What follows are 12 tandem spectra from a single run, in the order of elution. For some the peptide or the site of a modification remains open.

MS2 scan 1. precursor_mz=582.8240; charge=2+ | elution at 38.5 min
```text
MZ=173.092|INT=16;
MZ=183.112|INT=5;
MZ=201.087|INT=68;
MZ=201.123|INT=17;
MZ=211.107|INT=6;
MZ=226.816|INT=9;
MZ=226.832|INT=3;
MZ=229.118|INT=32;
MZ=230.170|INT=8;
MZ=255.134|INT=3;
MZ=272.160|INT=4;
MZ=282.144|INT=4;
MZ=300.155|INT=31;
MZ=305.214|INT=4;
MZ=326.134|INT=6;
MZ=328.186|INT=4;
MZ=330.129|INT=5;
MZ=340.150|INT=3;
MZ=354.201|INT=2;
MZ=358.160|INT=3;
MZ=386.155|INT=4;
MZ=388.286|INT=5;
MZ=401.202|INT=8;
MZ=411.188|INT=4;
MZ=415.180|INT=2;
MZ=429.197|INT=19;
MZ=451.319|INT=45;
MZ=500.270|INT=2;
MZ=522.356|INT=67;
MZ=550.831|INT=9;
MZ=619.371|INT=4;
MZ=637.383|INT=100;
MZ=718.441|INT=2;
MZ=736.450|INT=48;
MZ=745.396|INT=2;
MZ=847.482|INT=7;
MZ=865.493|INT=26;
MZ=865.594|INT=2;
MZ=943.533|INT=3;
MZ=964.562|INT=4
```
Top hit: AEVEVDAK[TMTpro]
Confidence: 99%
Calculated monoisotopic mass: 1163.6359 Da | Bond coverage: 6 of 7 | Precursor neutral mass: 1163.633 Da | Stretches of unproven order: A1-E2
Matched peaks: y1 451.319, y2 522.356, y3 637.383, y4 736.450, y5 865.493, y6 964.562, b2 201.087, b3 300.155, b4 429.197, y3-H2O 619.371, y4-H2O 718.441, y5-H2O 847.482, b3-H2O 282.144, b4-H2O 411.188, a2 173.092, a3 272.160, a4 401.202, internal EV-CO 201.123, internal EV-H2O 211.107, internal EV 229.118, internal VEV 328.186, internal EVE-H2O 340.150, internal EVE 358.160, internal EVDA 415.180, intact tag 305.214

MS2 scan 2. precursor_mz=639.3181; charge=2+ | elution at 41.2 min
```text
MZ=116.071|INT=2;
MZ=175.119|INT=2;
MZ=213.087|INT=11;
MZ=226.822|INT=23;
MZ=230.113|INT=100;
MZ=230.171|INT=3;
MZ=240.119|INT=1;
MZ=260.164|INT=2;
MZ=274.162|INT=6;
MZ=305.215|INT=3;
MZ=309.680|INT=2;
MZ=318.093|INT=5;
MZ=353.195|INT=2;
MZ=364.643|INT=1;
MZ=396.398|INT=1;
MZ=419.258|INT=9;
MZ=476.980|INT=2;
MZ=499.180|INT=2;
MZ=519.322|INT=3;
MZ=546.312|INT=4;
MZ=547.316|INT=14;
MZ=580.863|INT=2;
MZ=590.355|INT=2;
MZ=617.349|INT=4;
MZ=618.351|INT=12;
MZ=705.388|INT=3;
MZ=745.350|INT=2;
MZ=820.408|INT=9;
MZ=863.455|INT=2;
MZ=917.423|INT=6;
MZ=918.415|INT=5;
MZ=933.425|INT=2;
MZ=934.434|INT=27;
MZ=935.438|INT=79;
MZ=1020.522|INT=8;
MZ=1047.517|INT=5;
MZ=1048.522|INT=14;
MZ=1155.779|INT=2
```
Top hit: [TMTpro]-NQASN[Deamidated]DLPN
Confidence: 99%
Calculated monoisotopic mass: 1276.6220 Da | Bond coverage: 7 of 8 | Precursor neutral mass: 1276.622 Da | Stretches of unproven order: P8-N9
Matched peaks: y2 230.113, b1 419.258, b2 547.316, b3 618.351, b4 705.388, b5 820.408, b6 935.438, b7 1048.522, y2-NH3 213.087, b6-H2O 917.423, b6-NH3 918.415, a2 519.322, a3 590.355, a7 1020.522, internal SN[Deamidated]D 318.093, intact tag 305.215

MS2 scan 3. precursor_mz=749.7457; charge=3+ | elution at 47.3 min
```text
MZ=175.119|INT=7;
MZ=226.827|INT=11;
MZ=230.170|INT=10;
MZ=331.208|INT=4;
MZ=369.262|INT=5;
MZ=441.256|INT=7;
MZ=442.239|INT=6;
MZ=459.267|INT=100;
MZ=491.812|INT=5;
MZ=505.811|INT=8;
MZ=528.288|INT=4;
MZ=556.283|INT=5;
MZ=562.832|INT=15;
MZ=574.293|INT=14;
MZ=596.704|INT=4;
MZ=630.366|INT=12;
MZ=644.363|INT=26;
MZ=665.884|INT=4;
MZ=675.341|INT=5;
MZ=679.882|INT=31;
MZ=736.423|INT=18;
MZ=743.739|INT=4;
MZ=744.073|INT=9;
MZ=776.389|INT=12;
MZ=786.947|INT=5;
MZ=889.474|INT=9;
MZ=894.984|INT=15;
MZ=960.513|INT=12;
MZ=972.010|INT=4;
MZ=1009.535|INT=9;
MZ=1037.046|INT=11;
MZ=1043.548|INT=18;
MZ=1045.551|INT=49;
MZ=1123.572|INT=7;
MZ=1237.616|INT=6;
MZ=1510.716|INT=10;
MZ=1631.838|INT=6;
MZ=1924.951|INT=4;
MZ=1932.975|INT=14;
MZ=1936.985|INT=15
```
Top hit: [TMTpro]-K[TMTpro]GSENYALTTN[Deamidated]QGVR
Confidence: 99%
Calculated monoisotopic mass: 2246.2152 Da | Bond coverage: 11 of 14 | Precursor neutral mass: 2246.215 Da | Stretches of unproven order: G2-E4, G13-V14
Matched peaks: y1 175.119, y3 331.208, y4 459.267, y5 574.293, y6 675.341, y7 776.389, y8 889.474, y9 960.513, y10 1123.572, y11 1237.616, y14 1510.716, b1^2+ 369.262, b4^2+ 505.811, b5^2+ 562.832, b6^2+ 644.363, b7^2+ 679.882, b8^2+ 736.423, b9^2+ 786.947, b11^2+ 894.984, y4-H2O 441.256, y4-NH3 442.239, parent-H2O^3+ 743.739, parent-NH3^3+ 744.073

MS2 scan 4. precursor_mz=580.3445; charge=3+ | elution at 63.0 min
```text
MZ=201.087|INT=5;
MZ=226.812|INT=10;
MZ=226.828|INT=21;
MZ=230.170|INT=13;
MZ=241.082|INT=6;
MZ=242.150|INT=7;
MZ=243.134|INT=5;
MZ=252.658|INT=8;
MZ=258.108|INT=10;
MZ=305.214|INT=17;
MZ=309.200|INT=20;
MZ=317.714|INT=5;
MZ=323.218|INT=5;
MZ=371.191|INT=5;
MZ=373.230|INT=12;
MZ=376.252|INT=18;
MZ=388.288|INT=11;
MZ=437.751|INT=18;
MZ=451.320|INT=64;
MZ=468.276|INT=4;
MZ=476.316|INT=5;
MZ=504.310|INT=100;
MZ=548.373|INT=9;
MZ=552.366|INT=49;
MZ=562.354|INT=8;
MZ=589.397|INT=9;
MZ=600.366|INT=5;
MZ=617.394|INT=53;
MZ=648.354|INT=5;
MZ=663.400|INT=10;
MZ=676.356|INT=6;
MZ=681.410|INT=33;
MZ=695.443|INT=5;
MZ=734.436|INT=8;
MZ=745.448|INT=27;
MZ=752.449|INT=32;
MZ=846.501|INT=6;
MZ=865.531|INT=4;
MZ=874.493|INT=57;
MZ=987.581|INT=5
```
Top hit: [TMTpro]-AQLQEIAQ[Deamidated]TK[TMTpro]
Confidence: 99%
Calculated monoisotopic mass: 1738.0122 Da | Bond coverage: 9 of 9 | Precursor neutral mass: 1738.012 Da | Stretches of unproven order: none
Matched peaks: y1 451.320, y2 552.366, y3 681.410, y4 752.449, y5 865.531, b1 376.252, b2 504.310, b3 617.394, b4 745.448, b5 874.493, b6 987.581, y3-H2O 663.400, y4-H2O 734.436, b3-NH3 600.366, a2 476.316, a3 589.397, a5 846.501, internal AQ[Deamidated] 201.087, internal QL 242.150, internal EI 243.134, internal QE 258.108, internal LQE 371.191, intact tag 305.214

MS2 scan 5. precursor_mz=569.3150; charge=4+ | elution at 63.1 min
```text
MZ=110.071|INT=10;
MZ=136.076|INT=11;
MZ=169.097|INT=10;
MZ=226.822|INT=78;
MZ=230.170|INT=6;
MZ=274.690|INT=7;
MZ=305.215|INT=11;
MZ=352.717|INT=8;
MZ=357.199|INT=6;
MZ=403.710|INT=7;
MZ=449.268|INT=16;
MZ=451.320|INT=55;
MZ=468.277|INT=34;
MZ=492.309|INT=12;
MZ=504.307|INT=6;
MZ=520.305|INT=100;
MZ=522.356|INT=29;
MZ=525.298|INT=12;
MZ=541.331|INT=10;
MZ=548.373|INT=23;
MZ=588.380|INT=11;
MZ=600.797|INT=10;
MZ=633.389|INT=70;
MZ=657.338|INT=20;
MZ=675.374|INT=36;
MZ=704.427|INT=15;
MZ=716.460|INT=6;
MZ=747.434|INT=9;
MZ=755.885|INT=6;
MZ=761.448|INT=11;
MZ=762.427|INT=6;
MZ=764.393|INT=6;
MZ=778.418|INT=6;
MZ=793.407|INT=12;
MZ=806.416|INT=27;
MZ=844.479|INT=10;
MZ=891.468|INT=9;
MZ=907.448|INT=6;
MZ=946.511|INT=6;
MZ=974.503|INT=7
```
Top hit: [TMTpro]-SGALAGTVLNDANNQAK[TMTpro] plus a sodium ion in place of a proton (+21.982 Da), site not determined
Confidence: 90%
Precursor neutral mass: 2273.231 Da
Matched peaks: y1 451.320, y2 522.356, y8^2+ 600.797, y9^2+ 657.338, b2 449.268, b3 520.305, b4 633.389, b5 704.427, b6 761.448, y4-NH3 747.434, b7-H2O 844.479, a3 492.309, intact tag 305.215

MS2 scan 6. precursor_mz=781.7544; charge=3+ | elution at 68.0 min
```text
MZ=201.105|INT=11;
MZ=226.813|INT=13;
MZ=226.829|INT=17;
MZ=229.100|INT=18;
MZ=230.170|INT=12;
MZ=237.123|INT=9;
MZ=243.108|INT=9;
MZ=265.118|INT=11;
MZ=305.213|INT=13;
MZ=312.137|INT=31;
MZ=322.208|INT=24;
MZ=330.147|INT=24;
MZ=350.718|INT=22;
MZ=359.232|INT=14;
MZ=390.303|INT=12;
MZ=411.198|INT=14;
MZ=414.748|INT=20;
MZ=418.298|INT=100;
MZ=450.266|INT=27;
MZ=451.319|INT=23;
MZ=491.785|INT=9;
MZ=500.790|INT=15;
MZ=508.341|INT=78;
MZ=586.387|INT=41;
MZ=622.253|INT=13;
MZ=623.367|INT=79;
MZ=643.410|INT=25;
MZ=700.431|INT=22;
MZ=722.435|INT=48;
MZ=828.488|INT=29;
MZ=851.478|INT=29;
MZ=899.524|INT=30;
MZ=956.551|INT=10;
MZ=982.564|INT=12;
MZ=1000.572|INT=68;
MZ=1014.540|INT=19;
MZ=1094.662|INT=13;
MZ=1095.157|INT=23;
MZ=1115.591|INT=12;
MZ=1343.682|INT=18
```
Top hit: [TMTpro]-LPAGGQATPMTYEVN[Deamidated]GK[TMTpro]
Confidence: 99%
Calculated monoisotopic mass: 2342.2437 Da | Bond coverage: 14 of 16 | Precursor neutral mass: 2342.241 Da | Stretches of unproven order: P2-A3, P9-M10
Matched peaks: y1 451.319, y2 508.341, y3 623.367, y4 722.435, y5 851.478, y6 1014.540, y7 1115.591, y9 1343.682, b1 418.298, b3 586.387, b4 643.410, b5 700.431, b6 828.488, b7 899.524, b8 1000.572, b8-H2O 982.564, a1 390.303, internal PM-CO 201.105, internal PM 229.100, internal TY-CO 237.123, internal GGQ 243.108, internal TY 265.118, internal TPM-H2O 312.137, internal TPM 330.147, internal PAGGQ 411.198, internal PMTYE 622.253, intact tag 305.213

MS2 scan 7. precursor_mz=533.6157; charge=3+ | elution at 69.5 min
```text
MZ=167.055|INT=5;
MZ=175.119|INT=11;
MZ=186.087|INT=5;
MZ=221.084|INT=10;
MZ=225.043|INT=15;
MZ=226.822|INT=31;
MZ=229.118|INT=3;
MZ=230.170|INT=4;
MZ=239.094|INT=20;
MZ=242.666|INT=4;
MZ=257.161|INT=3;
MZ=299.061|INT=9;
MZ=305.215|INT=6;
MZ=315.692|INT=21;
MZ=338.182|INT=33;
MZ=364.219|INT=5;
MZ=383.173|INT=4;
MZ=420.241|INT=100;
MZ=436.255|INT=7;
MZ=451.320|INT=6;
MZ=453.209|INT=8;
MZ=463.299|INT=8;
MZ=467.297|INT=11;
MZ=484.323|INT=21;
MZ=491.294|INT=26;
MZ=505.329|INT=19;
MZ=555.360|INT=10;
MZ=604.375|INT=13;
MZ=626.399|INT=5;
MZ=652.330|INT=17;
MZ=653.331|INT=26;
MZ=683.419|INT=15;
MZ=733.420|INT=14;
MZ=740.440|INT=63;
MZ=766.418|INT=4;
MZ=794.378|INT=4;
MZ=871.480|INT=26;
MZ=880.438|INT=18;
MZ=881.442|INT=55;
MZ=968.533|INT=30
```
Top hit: [TMTpro]-WLEANNIDYR via the M+1 peak
Confidence: 99%
Calculated monoisotopic mass: 1596.8221 Da | Bond coverage: 7 of 9 | Precursor neutral mass: 1597.825 Da (M+1 peak) | Stretches of unproven order: N5-I7
Matched peaks: y1 175.119, y2 338.182, y3 453.209, y6 794.378, b1 491.294, b2 604.375, b3 733.420, a1 463.299, intact tag 305.215

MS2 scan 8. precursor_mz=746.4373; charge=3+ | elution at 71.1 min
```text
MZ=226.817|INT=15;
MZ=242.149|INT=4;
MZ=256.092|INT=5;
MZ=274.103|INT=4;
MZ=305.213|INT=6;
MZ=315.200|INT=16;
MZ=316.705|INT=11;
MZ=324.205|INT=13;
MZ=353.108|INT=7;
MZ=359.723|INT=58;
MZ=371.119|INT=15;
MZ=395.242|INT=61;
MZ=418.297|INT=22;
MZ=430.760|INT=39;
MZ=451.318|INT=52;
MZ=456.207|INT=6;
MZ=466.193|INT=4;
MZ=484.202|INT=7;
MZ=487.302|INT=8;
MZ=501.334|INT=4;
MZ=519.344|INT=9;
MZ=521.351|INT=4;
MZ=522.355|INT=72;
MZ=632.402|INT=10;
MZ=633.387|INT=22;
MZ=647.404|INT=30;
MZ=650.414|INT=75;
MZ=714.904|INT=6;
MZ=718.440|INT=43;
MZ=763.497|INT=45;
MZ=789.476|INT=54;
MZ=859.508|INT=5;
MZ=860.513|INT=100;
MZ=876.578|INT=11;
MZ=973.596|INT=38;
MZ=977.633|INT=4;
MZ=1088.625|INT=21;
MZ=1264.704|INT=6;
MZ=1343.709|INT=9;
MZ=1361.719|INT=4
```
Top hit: [TMTpro]-ITQAAAIDN[Deamidated]GTLIQAK[TMTpro]
Confidence: 95%
Calculated monoisotopic mass: 2236.2924 Da | Bond coverage: 14 of 15 | Precursor neutral mass: 2236.290 Da | Stretches of unproven order: N9-G10
Matched peaks: y1 451.318, y2 522.355, y3 650.414, y4 763.497, y5 876.578, y6 977.633, y9 1264.704, b1 418.297, b2 519.344, b3 647.404, b4 718.440, b5 789.476, b6 860.513, b7 973.596, b8 1088.625, b11 1361.719, y3-H2O 632.402, y3-NH3 633.387, b2-H2O 501.334, b11-H2O 1343.709, internal IQ 242.149, internal N[Deamidated]GT-H2O 256.092, internal N[Deamidated]GT 274.103, intact tag 305.213

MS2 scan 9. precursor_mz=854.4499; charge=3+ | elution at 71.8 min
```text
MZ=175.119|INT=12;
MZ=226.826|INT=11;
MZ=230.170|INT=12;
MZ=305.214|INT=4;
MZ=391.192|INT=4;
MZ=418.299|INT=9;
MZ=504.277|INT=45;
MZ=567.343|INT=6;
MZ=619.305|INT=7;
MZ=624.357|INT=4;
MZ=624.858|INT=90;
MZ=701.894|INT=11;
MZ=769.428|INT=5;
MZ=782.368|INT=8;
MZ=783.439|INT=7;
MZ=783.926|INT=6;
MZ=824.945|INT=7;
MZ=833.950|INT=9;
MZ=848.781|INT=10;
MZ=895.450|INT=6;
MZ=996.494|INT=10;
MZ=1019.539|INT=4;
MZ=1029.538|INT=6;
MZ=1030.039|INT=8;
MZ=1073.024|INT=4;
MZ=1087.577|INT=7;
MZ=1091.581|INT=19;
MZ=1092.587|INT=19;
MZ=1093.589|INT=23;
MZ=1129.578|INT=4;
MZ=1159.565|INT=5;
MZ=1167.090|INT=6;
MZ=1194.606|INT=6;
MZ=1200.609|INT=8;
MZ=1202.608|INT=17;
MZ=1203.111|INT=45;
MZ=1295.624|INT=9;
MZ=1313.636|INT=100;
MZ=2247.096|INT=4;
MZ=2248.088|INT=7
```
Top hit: [TMTpro]-LK[TMTpro]D[Dehydrated]GEDPGYTLYDLSER
Confidence: 60%
Not ruled out: [TMTpro]-LK[TMTpro]DGE[Dehydrated]DPGYTLYDLSER 25%; other 15%
The doubt is over which residue is modified.
Precursor neutral mass: 2560.328 Da
Matched peaks, assuming the first: y1 175.119, y3 391.192, y4 504.277, y5 619.305, y6 782.368, y7 895.450, y8 996.494, y9 1159.565, y11 1313.636, b1 418.299, b5^2+ 567.343, b6^2+ 624.858, b8^2+ 701.894, b10^2+ 833.950, b13^2+ 1029.538, y11-H2O 1295.624, b10-H2O^2+ 824.945, parent-NH3^3+ 848.781, intact tag 305.214, b13^2+ iso1 1030.039

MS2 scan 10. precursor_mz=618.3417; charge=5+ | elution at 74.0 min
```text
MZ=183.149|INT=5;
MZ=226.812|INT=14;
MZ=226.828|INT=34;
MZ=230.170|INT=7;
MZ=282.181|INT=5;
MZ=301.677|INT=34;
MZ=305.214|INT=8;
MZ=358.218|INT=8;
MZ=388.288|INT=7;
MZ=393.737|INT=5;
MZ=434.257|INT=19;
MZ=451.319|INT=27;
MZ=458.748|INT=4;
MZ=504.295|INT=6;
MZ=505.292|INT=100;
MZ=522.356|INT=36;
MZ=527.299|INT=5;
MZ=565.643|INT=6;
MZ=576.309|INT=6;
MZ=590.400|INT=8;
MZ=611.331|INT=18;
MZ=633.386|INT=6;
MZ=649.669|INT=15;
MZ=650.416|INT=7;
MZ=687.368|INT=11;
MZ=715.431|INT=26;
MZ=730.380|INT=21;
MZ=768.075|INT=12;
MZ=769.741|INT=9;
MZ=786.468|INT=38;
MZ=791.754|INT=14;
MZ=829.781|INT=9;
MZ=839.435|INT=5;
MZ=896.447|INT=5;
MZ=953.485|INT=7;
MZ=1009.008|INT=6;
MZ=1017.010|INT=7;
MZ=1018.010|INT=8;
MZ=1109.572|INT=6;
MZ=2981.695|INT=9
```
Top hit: no reliable match
Precursor neutral mass: 3086.672 Da

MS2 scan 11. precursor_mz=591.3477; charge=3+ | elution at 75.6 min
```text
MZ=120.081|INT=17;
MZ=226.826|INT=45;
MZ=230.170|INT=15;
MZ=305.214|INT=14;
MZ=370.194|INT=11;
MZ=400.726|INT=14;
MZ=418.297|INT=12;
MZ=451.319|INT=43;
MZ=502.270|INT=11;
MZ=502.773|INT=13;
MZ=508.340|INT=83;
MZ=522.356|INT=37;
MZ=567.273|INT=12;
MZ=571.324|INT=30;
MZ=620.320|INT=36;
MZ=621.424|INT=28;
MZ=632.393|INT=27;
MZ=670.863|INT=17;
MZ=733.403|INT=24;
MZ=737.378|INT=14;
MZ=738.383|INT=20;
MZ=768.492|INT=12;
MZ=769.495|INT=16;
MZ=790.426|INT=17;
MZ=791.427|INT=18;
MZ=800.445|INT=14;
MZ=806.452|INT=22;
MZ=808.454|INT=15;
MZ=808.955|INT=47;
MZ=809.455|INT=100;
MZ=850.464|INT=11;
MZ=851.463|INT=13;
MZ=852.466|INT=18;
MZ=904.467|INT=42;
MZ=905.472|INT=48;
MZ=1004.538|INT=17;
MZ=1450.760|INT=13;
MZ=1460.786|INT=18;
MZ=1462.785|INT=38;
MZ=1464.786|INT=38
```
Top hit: [TMTpro]-EEGLGNVFIGK[TMTpro] via the M+1 peak
Confidence: 99%
Calculated monoisotopic mass: 1770.0173 Da | Bond coverage: 8 of 10 | Precursor neutral mass: 1771.021 Da (M+1 peak) | Stretches of unproven order: E1-G3
Matched peaks: y1 451.319, y2 508.340, y3 621.424, y4 768.492, b3 620.320, b4 733.403, b5 790.426, b6 904.467, F immonium 120.081, intact tag 305.214, y4 iso1 769.495, b5 iso1 791.427, b6 iso1 905.472

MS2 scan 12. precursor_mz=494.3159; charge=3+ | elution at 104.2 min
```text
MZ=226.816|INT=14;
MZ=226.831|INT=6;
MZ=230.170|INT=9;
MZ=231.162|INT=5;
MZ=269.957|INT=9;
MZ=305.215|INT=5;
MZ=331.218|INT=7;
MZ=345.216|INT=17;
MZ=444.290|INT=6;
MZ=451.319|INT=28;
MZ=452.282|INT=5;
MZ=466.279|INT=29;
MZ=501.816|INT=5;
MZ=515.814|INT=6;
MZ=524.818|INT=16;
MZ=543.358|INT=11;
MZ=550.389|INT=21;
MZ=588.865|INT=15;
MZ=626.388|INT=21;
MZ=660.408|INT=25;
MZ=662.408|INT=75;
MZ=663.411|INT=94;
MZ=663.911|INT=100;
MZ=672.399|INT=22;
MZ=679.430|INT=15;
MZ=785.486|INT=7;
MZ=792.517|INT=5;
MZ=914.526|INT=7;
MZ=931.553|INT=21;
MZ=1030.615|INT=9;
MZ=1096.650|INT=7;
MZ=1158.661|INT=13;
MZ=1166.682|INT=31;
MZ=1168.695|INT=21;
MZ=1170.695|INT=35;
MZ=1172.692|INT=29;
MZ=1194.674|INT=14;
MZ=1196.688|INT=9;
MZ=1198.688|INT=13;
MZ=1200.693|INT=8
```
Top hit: [TMTpro]-RVEIEVK[TMTpro]
Confidence: 80%
Not ruled out: other 20%
Precursor neutral mass: 1479.926 Da
Matched peaks: y1 451.319, y2 550.389, y3 679.430, y4 792.517, b1^2+ 231.162, b3^2+ 345.216, b5 931.553, b5^2+ 466.279, b6 1030.615, b6^2+ 515.814, y3-NH3 662.408, y5-H2O^2+ 452.282, y6-H2O^2+ 501.816, b2-NH3 543.358, b3-NH3 672.399, b4-NH3 785.486, b5-NH3 914.526, intact tag 305.215

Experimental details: The peptides come from proteins digested with trypsin. Note that the instrument was Orbitrap Fusion Lumos.